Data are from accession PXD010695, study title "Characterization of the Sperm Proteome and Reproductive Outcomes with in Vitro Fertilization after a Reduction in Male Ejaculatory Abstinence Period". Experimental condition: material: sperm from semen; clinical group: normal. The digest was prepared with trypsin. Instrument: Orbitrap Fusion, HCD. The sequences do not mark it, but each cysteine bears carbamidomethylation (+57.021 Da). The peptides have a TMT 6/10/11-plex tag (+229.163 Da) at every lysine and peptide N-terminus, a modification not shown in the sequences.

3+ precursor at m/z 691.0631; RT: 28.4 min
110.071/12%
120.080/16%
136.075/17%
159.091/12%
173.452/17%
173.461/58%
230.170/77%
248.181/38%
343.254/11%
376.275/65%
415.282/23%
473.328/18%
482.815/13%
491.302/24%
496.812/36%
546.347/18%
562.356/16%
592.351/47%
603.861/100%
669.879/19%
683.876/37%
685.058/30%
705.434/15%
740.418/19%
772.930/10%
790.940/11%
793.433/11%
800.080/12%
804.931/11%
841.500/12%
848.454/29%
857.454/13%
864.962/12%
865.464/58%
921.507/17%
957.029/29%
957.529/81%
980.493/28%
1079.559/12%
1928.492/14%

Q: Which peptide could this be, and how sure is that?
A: {"LKEYVDCLTDK": 0.99}

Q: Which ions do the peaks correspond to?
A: [(376.28, "y1"), (491.30, "y2"), (592.35, "y3"), (705.43, "y4"), (865.46, "y5"), (980.49, "y6"), (1079.56, "y7"), (864.96, "y10++"), (343.25, "b1"), (415.28, "b3++"), (496.81, "b4++"), (546.35, "b5++"), (603.86, "b6++"), (683.88, "b7++"), (740.42, "b8++"), (790.94, "b9++"), (848.45, "b10++"), (685.06, "precursor-H2O+++"), (136.08, "imm. Y"), (230.17, "cleaved tag")]

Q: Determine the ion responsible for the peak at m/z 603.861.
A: m/z 603.861 is b6++: the first 6 residues (LKEYVD), charge 2+.